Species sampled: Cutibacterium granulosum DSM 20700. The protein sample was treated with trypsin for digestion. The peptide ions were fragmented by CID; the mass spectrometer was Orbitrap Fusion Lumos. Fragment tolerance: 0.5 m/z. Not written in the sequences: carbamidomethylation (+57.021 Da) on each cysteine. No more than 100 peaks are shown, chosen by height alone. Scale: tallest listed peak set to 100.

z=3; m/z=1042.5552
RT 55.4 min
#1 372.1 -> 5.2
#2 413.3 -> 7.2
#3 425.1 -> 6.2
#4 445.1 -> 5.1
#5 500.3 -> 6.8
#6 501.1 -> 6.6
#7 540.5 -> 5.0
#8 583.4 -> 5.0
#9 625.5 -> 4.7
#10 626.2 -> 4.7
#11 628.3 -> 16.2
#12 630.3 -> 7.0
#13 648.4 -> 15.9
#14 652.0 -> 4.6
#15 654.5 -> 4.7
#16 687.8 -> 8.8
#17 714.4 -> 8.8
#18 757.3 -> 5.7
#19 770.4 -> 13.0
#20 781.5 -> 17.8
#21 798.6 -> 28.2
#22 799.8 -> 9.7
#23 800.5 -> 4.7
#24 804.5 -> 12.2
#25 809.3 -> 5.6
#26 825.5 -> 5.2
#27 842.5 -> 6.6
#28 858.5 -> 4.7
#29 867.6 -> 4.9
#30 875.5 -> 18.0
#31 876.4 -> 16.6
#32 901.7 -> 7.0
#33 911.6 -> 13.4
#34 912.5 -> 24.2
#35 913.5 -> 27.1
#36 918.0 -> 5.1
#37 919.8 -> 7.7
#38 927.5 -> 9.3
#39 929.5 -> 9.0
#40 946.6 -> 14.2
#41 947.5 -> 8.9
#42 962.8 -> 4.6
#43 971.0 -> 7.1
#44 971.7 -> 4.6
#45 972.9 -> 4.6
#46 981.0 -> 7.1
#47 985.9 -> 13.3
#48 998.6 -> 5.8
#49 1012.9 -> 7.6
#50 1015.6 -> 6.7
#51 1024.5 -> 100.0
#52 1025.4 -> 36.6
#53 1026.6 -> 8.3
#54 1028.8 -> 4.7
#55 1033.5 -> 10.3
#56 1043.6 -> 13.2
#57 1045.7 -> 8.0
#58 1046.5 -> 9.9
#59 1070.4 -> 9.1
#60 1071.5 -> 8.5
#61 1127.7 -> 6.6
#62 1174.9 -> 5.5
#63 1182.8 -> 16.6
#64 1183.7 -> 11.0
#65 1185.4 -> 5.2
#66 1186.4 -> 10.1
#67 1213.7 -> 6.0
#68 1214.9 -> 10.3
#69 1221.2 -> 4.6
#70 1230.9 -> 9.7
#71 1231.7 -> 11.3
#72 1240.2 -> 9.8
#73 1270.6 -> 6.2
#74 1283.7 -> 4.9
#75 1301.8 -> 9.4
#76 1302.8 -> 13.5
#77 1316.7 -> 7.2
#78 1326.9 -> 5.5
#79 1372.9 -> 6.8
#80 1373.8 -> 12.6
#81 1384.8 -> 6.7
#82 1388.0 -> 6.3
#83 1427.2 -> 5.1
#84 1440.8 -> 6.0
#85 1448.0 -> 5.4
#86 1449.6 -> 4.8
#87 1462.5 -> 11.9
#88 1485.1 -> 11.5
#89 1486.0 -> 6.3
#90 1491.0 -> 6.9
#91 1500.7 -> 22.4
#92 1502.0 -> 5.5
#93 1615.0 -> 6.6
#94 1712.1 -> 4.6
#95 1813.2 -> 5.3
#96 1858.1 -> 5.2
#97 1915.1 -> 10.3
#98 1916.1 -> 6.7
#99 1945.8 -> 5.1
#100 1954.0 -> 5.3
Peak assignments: 628.3 (b_6), 648.4 (y_6), 652.0 (y_13^2), 687.8 (y_14^2), 781.5 (b_8-17), 798.6 (b_8), 799.8 (b_8 M+1), 804.5 (y_7), 858.5 (y_8-17), 875.5 (y_8), 911.6 (b_9), 912.5 (b_20^2), 946.6 (y_9), 947.5 (y_9 M+1), 1045.7 (y_10), 1182.8 (b_12), 1183.7 (b_12 M+1), 1213.7 (y_12-18), 1221.2 (y_26^2), 1230.9 (b_27-18^2), 1231.7 (y_12), 1302.8 (y_13), 1326.9 (b_14), 1373.8 (y_14), 1615.0 (y_16)
Top candidate: RAAAEEGIITGISGGGALQAAGQ(+0.98)VAARPEFAGK
P(correct): 70%
Other candidates: RAAAEEGIITGISGGGALQAAGQVAARPEFAGK with an M+1 precursor 10%; RAAAEEGIITGISGGGALQAAGQVAAR(+0.98)PEFAGK 5%
Organism: Cutibacterium granulosum | Observed mass: 3124.644 Da